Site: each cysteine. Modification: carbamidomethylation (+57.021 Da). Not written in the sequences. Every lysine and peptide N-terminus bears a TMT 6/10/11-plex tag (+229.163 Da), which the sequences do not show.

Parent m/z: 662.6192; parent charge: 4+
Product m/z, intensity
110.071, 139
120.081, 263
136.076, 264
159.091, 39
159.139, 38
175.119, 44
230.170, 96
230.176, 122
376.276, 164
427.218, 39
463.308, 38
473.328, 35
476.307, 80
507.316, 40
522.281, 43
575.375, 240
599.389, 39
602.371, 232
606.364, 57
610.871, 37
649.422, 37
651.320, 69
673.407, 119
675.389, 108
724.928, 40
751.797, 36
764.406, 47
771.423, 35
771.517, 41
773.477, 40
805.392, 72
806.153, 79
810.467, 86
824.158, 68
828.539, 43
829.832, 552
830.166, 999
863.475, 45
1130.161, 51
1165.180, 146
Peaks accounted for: 376.28 = y1, 602.37 = y3, 673.41 = y4, 810.47 = y5, 675.39 = y10^2, 476.31 = b2, 575.38 = b3, 773.48 = b5, 427.22 = int PSEI, 110.07 = H immonium, 120.08 = F immonium, 136.08 = Y immonium, 230.17 = whole tag
Peptide call: VFVPTGYSAFPSEILHAPEK [probable, 90%]
PTMs: only the fixed ones | Share of listed intensity explained: 39% | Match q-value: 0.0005 | Organism: Mus musculus | Precursor neutral mass: 2646.448 Da | Order taken from the database: V1-F2, P4-T5, G6-F10, P11-L15, P18-E19

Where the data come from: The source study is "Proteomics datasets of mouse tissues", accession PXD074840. Derived from Mus musculus. The sample: strain: C57BL/6N; sex: male and female mixed in TMT set. The digestion used trypsin. Instrument and fragmentation method: Orbitrap Exploris 240, HCD.